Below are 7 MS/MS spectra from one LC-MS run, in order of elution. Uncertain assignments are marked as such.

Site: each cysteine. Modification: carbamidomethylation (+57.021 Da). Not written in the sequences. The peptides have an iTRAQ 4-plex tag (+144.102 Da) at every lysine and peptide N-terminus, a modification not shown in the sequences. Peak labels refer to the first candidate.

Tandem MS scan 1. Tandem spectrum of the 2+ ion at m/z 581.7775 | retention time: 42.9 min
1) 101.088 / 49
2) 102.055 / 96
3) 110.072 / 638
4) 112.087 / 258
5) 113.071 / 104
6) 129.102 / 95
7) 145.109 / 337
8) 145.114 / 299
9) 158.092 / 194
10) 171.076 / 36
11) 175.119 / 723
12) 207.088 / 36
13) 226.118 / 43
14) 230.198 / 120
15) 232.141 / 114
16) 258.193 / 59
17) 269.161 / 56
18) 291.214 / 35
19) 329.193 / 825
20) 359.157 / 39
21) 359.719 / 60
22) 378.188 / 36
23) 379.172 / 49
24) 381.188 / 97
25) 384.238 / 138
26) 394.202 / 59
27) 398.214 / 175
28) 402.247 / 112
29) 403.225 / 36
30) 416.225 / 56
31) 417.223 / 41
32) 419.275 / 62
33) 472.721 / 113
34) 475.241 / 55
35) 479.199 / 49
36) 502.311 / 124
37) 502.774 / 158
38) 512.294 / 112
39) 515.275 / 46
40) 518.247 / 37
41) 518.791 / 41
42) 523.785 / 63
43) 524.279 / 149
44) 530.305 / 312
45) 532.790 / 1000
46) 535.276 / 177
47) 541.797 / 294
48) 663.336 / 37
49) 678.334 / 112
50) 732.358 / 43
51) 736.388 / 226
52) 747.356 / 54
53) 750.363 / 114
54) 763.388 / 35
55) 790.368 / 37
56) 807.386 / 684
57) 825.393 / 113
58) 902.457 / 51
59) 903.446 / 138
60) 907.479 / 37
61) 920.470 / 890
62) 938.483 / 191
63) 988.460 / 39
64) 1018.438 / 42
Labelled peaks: 110.07 imm(H), 112.09 imm(R-NH3), 145.11 intact tag, 158.09 y1-NH3, 175.12 y1, 230.20 a1, 232.14 y2, 258.19 b1, 329.19 y3, 384.24 b3-H2O, 398.21 y4-H3PO4, 402.25 b3, 417.22 b7-H3PO4²⁺, 502.31 a4, 512.29 b4-H2O, 530.31 b4, 532.79 prec-H3PO4²⁺, 535.28 y5-H3PO4, 663.34 y6-H3PO4, 736.39 b6-H3PO4, 750.36 y7-H3PO4, 807.39 y8-H3PO4
Assignment: LGSQHS[+79.9663]PGR (99%)
Theoretical neutral mass: 1161.5414 Da

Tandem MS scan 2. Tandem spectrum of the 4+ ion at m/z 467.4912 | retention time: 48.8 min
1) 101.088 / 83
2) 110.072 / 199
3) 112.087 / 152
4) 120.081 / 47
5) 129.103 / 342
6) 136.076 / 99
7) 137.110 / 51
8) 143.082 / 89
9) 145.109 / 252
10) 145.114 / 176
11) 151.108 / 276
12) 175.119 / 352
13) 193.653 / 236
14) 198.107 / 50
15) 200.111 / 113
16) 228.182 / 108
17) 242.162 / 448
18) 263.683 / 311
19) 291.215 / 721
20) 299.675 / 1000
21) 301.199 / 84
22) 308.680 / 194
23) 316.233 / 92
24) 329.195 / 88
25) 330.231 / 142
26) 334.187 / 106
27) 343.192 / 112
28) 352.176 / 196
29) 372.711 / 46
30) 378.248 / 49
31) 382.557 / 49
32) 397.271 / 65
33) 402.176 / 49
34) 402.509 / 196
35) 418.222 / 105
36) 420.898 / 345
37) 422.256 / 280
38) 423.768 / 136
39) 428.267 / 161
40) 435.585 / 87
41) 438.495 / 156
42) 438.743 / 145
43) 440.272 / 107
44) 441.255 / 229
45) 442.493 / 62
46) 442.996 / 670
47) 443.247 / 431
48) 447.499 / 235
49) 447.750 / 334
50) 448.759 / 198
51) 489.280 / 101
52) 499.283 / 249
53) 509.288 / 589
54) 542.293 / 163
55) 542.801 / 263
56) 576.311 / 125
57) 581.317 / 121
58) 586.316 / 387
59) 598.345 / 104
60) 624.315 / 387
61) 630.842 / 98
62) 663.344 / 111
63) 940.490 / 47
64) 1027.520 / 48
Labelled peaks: 112.09 imm(R-NH3), 145.11 intact tag, 151.11 b1²⁺, 242.16 b3-H3PO4²⁺, 291.22 y1, 299.68 b4-H3PO4²⁺, 343.19 b5-H3PO4²⁺, 397.27 b2-NH3, 422.26 y2, 443.00 prec-H3PO4⁴⁺, 443.25 prec-H3PO4⁴⁺ iso1, 448.76 y5²⁺, 489.28 int. TKD, 499.28 y6²⁺, 509.29 y3, 542.80 y7²⁺, 576.31 int. STKD, 586.32 y8²⁺, 598.35 b4-H3PO4, 624.32 y4, 630.84 b9-H3PO4²⁺
Assignment: RLS[+79.9663]DSSTKDSMK (98%)
Theoretical neutral mass: 1865.9283 Da

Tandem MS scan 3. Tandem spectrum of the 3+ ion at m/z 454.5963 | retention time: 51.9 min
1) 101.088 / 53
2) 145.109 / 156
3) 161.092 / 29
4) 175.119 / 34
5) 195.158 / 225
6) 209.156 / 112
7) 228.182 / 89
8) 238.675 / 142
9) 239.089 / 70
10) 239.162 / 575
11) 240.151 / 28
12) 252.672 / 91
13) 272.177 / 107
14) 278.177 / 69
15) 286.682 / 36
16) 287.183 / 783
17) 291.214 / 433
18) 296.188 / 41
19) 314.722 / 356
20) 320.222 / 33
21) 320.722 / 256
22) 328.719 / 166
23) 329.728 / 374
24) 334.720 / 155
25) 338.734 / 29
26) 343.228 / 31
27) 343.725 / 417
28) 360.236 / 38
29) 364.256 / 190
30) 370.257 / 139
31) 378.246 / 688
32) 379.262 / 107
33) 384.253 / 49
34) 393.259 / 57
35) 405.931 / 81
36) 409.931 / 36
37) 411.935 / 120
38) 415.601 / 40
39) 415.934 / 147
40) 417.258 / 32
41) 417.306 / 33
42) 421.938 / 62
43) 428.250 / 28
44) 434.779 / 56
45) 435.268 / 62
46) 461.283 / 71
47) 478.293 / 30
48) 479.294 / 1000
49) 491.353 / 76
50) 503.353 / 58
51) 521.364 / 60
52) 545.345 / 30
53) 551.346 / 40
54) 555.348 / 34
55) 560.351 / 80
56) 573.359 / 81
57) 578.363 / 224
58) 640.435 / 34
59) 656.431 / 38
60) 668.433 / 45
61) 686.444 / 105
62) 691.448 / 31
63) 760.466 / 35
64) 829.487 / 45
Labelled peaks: 145.11 intact tag, 209.16 b1²⁺, 240.15 y3²⁺, 252.67 b2²⁺, 287.18 b3-H3PO4²⁺, 291.21 y1, 343.73 b4-H3PO4²⁺, 360.24 y2-H2O, 378.25 y2, 393.26 b5-H3PO4²⁺, 417.31 b1, 421.94 prec-H3PO4³⁺, 461.28 y3-H2O, 479.29 y3, 560.35 y4-H2O, 573.36 b3-H3PO4, 578.36 y4, 686.44 b4-H3PO4, 691.45 y5, 760.47 y6-H3PO4
Assignment: KSS[+79.9663]LVTSK (95%)
Theoretical neutral mass: 1360.7693 Da

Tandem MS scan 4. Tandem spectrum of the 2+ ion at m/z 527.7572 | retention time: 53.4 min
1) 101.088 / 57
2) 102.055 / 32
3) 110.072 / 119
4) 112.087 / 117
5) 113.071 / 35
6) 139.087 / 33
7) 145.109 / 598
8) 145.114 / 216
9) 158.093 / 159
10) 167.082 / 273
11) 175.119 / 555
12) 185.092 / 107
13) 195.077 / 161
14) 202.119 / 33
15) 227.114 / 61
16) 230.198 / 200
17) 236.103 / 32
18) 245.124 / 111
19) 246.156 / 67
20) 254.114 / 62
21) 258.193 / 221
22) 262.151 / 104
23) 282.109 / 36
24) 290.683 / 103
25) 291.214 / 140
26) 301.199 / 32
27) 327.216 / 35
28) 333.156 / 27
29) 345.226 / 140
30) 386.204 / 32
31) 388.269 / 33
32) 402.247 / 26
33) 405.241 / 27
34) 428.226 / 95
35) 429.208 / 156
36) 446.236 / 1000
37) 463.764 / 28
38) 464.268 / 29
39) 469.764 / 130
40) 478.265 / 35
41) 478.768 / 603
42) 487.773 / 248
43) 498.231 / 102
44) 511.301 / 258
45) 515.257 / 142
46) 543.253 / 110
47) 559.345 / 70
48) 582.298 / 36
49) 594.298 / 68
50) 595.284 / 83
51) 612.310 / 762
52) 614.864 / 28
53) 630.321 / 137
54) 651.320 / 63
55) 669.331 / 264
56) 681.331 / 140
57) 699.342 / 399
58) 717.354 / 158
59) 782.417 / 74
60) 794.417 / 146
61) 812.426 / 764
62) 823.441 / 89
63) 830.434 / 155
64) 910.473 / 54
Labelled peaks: 112.09 imm(R-NH3), 145.11 intact tag, 158.09 y1-NH3, 167.08 int. SP-H2O, 175.12 y1, 185.09 int. SP, 230.20 a1, 245.12 y2-NH3, 258.19 b1, 262.15 y2, 327.22 b2-H2O, 345.23 b2, 428.23 y4-H2O, 429.21 y4-NH3, 446.24 y4, 478.77 prec-H3PO4²⁺, 511.30 b4-H3PO4, 515.26 y5-H3PO4, 612.31 y6-H3PO4, 699.34 y7-H3PO4, 782.42 b7-H3PO4
Assignment: LSPS[+79.9663]PSSR (99%)
Theoretical neutral mass: 1053.4978 Da

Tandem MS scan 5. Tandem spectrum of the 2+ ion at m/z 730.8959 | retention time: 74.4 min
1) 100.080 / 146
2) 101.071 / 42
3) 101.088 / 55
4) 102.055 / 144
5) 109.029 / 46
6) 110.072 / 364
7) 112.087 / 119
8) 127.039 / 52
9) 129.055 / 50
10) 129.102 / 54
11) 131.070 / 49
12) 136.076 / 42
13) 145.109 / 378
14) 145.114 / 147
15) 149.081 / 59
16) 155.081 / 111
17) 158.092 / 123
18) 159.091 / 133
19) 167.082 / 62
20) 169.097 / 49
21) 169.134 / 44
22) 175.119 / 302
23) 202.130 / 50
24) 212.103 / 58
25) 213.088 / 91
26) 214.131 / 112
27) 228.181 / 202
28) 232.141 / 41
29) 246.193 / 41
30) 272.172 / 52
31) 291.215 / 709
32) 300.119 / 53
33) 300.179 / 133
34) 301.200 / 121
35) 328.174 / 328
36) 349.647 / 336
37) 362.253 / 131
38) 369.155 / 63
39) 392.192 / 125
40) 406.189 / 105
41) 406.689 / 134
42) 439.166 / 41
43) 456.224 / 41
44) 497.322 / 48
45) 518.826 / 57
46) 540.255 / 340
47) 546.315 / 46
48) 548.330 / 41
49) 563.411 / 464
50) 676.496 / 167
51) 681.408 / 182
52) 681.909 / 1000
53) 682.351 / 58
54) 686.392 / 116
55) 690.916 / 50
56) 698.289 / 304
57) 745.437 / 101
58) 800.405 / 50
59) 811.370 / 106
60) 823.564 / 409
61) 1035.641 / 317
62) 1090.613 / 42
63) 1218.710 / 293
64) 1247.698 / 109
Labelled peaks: 145.11 intact tag, 291.22 y1, 328.17 b2-H3PO4, 540.26 b4-H3PO4, 563.41 y2, 676.50 y3, 681.91 prec-H3PO4²⁺, 745.44 int. PDFLK, 800.41 b6-H3PO4, 823.56 y4, 1035.64 y6
Assignment: S[+79.9663]NPDFLKK (99%)
Theoretical neutral mass: 1459.7802 Da

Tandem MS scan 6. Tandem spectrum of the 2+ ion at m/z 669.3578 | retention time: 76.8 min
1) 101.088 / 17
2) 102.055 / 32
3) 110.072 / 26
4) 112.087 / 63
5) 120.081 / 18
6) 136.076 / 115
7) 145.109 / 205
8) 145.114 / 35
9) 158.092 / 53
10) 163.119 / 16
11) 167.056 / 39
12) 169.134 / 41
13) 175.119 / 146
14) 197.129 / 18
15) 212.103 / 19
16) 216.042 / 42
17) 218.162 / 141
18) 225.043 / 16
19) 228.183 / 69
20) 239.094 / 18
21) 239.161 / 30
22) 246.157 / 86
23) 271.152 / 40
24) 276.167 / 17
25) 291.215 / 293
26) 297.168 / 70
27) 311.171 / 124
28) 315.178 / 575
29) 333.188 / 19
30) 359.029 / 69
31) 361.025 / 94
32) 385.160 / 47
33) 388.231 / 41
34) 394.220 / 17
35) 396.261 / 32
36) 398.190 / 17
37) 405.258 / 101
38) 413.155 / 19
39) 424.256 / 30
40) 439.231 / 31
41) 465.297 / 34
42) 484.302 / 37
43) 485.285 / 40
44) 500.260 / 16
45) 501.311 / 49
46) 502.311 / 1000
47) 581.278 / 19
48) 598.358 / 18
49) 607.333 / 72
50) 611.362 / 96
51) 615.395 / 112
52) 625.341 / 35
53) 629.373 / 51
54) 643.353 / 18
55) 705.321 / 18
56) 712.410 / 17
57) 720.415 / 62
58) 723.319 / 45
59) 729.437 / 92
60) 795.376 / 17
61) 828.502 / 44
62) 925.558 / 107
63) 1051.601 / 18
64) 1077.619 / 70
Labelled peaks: 145.11 intact tag, 169.13 int. PV-CO, 197.13 int. PV, 212.10 int. PN, 218.16 a1, 246.16 b1, 291.22 y1, 311.17 int. PVN, 315.18 b2-H3PO4, 385.16 a2, 388.23 y2-NH3, 405.26 y2, 413.16 b2, 424.26 int. PVNL, 439.23 int. NLPN, 484.30 y3-H2O, 485.29 y3-NH3, 502.31 y3, 615.40 y4, 625.34 b5-H3PO4, 712.41 y5-NH3, 723.32 b5, 729.44 y5, 828.50 y6, 925.56 y7
Assignment: TS[+79.9663]PVNLPNK (99%)
Theoretical neutral mass: 1336.6996 Da

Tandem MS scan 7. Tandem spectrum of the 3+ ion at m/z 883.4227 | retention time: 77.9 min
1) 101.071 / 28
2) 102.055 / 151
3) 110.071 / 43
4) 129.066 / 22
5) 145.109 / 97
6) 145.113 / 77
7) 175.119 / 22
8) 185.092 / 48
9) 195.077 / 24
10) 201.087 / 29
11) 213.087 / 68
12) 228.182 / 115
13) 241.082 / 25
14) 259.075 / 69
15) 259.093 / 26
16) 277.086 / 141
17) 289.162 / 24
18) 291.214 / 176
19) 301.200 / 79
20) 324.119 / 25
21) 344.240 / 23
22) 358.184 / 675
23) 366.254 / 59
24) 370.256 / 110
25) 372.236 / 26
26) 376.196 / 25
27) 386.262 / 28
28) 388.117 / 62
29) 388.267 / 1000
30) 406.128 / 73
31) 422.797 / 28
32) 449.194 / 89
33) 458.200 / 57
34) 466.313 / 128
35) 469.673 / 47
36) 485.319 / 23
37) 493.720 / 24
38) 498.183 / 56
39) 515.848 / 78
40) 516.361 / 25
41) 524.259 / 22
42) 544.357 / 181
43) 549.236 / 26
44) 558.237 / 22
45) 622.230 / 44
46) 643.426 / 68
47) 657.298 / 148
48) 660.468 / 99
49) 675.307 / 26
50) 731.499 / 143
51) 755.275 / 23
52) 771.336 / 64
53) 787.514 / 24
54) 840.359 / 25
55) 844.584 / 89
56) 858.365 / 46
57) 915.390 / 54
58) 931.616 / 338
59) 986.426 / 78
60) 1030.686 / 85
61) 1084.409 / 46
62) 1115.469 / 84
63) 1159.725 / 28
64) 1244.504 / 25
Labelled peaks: 101.07 int. GA-CO, 102.06 imm(E), 129.07 int. GA, 145.11 intact tag, 185.09 int. PS, 201.09 int. AE, 241.08 int. EE-H2O, 259.08 int. EM[+15.9949]-H2O, 259.09 int. EE, 277.09 int. EM[+15.9949], 289.16 b2, 291.21 y1, 344.24 int. AK, 358.18 b3-H3PO4, 366.25 y4²⁺, 370.26 y2-H2O, 388.12 int. EEM[+15.9949]-H2O, 388.27 y2, 406.13 int. EEM[+15.9949], 422.80 y5²⁺, 466.31 y6²⁺, 515.85 y7²⁺, 544.36 int. SLAK, 622.23 b5-H2O, 657.30 b6-H3PO4, 660.47 y3, 731.50 y4, 755.28 b6, 771.34 b7-H3PO4, 844.58 y5, 858.37 b8-H3PO4, 915.39 b9-H3PO4, 931.62 y6, 986.43 b10-H3PO4, 1030.69 y7, 1084.41 b10, 1115.47 b11-H3PO4, 1159.73 y8, 1244.50 b12-H3PO4
Assignment: SGS[+79.9663]PSDNSGAEEM[+15.9949]EVSLAKPK (80%) / SGSPS[+79.9663]DNSGAEEM[+15.9949]EVSLAKPK (15%)
The doubt is over which residue is modified.

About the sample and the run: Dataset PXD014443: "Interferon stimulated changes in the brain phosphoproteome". The biological source of the sample is Mus musculus. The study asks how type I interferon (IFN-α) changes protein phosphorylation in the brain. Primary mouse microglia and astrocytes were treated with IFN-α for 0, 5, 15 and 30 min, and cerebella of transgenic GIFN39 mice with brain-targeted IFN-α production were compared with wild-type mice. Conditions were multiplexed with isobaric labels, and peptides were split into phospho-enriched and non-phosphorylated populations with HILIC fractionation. Digestion was done with trypsin. Spectra were acquired on Q Exactive.